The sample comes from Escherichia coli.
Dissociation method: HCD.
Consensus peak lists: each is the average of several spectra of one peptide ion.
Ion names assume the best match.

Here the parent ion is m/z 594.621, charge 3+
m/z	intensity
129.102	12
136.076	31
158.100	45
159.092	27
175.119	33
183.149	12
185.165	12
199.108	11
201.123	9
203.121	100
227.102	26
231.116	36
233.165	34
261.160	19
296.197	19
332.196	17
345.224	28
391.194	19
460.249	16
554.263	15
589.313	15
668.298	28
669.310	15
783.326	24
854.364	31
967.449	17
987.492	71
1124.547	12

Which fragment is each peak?
175.119 [y1 +R], 391.194 [y3 +SE], 668.298 [y5 +NY], 783.326 [y6 +D], 854.364 [y7 +A], 967.449 [y8 +I], 261.160 [b2 +FL], 332.196 [b3 +A], 589.313 [b5 +AW], 233.165 [a2], 199.108 [PE-28 internal], 227.102 [PE internal], 136.076 [immonium Y], 159.092 [immonium W], 669.310 [y5 M+1]

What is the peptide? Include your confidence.
FLAAWPEIADNYSER
P(correct): 99%

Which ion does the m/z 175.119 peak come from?
What appears at m/z 175.119 is y1, namely the last residue (R), charge 1+.

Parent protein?
Cyclopropane-fatty-acyl-phospholipid synthase (cfa, P0A9H7), residues 328 to 342.

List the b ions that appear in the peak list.
b2, b3 and b5.